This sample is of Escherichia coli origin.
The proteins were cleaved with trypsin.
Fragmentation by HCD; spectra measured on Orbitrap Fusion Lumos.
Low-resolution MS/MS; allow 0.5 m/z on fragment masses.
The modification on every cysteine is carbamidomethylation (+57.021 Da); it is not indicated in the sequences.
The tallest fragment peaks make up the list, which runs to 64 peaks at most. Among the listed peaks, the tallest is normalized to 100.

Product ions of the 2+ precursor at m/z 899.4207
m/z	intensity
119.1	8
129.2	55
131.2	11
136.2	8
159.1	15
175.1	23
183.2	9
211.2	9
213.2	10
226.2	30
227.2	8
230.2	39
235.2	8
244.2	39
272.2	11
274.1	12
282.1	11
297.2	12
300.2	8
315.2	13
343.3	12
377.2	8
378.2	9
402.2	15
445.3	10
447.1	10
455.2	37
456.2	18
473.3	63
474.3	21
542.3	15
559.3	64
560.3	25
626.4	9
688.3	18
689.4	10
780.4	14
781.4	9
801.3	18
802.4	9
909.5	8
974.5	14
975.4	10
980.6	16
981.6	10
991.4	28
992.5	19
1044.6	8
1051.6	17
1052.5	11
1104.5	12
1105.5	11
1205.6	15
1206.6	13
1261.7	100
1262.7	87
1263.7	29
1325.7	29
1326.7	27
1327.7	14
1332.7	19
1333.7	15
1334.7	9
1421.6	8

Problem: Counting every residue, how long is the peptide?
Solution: Length: 15 residues.

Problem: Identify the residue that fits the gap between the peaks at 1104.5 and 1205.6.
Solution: A gap of 101.1 fits threonine (T), residue mass 101.0.

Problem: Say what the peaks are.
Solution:
175.1 y1
213.2 b2-NH3
230.2 b2
377.2 b3
447.1 b4-NH3
542.3 y5-NH3
559.3 y5
560.3 y5 isotope
688.3 y6
689.4 y6 isotope
801.3 y7
802.4 y7 isotope
974.5 y8-NH3
975.4 y8-NH3 isotope
991.4 y8
992.5 y8 isotope
1104.5 y9
1205.6 y10
1206.6 y10 isotope
1334.7 y11
1421.6 y12

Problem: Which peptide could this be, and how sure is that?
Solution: TQM[Oxidation]SETIW[Trp->Kynurenin]LEPASER
Reliability: 0.90

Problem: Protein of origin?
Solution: TraT complement resistance protein (traT, P13979), residues 38 to 52.